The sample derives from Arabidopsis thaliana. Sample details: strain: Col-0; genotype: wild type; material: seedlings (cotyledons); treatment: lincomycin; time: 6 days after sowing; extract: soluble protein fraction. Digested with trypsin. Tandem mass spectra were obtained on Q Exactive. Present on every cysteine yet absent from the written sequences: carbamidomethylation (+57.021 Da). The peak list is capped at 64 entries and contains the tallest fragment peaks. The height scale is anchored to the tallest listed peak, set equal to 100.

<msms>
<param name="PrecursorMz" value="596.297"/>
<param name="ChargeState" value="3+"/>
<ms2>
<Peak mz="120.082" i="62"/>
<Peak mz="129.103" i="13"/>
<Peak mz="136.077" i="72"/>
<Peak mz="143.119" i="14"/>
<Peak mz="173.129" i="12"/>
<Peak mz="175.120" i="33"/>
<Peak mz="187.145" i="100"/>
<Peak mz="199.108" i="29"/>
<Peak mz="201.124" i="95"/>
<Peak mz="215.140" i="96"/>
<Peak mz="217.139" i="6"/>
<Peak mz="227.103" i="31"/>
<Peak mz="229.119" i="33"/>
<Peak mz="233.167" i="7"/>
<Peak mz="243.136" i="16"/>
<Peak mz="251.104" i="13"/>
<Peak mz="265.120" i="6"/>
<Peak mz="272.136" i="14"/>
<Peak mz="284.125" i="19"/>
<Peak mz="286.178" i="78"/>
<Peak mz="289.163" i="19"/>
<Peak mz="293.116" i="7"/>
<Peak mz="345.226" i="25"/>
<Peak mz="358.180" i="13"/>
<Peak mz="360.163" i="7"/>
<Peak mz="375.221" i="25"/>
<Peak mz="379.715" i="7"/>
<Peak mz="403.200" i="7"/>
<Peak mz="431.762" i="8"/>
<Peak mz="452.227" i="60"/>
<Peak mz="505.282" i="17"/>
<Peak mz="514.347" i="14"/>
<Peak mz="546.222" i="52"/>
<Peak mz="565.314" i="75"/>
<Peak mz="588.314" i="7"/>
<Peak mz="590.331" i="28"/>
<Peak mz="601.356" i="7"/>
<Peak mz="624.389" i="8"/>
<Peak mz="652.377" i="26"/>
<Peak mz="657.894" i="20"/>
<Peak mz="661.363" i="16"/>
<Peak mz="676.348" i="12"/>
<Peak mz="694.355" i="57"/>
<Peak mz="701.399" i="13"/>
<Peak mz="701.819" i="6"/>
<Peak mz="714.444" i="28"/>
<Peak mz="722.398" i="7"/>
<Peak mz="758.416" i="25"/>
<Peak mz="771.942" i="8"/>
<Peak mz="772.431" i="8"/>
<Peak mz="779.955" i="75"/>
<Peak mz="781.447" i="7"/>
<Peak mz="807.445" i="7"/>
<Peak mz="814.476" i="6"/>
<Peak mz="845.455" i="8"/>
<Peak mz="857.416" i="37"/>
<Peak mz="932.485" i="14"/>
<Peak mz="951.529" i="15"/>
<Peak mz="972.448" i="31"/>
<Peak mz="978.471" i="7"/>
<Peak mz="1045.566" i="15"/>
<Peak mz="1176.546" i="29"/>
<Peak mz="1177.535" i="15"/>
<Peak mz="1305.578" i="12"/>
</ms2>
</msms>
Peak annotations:
175.120	y1
289.163	y2
452.227	y3
565.314	y4
694.355	y5
857.416	y6
972.448	y7
1176.546	y9
1305.578	y10
701.819	y11(2+)
215.140	b2
286.178	b3
272.136	y2-NH3
676.348	y5-H2O
187.145	a2
199.108	internal PE-CO
227.103	internal PE
243.136	internal EL
265.120	internal YE-CO
284.125	internal PEG
293.116	internal YE
546.222	internal PEGFD
120.082	imm. F
136.077	imm. Y
Best match: TIAVPEGFDYELYNR
Certainty: 99%
Mods: none
Chemical formula: C82H119N19O26
Share of listed intensity explained: 58%
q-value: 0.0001
Organism: Arabidopsis thaliana
Neutral mass: 1785.869 Da
Residues whose order the peaks leave open: T1-I2, G7-F8